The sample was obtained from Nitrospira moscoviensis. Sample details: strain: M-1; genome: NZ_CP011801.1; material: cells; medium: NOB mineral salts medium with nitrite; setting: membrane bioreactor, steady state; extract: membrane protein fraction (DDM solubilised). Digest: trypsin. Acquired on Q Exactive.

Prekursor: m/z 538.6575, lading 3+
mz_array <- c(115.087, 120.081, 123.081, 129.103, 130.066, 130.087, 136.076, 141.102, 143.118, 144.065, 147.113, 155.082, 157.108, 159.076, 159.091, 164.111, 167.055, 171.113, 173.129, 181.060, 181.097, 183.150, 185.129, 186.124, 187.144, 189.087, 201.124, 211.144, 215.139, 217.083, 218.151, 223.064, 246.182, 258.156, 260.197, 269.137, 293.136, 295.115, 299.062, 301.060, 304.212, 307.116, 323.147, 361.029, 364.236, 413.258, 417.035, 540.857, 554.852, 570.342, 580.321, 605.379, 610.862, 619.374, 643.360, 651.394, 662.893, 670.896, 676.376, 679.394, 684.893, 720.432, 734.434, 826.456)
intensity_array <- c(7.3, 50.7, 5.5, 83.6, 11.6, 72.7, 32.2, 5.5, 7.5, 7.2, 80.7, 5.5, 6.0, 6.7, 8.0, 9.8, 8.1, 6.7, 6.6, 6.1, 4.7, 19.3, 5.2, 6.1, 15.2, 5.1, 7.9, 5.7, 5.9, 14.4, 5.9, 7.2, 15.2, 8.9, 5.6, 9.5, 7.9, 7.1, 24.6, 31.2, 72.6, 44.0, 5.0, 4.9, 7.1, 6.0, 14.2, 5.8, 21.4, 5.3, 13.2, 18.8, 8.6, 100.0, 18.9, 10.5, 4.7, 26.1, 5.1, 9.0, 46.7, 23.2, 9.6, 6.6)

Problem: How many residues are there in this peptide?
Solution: Number of residues: 15.

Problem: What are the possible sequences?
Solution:
* RTGIAAVRIAVEMVK (confidence 0.99)

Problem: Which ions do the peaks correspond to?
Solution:
- y1+, 147.113
- y2+, 246.182
- y6+, 676.376
- b2+, 258.156
- b6+, 570.342
- b8++, 413.258
- b11++, 554.852
- b12++, 619.374
- b13++, 684.893
- b14++, 734.434
- y1-H2O+, 129.103
- y1-NH3+, 130.087
- y14-H2O++, 720.432
- b7-H2O+, 651.394
- b12-NH3++, 610.862

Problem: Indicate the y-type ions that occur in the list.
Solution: y1, y2 and y6.

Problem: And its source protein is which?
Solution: Pyruvate, phosphate dikinase (ppdK, A0A0K2GF53), residues 345 to 359.

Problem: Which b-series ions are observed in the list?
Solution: b2, b6, b8, b11, b12, b13 and b14.

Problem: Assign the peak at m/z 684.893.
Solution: That's b13++ at m/z 684.893, in other words the first 13 residues (RTGIAAVRIAVEM), charge 2+.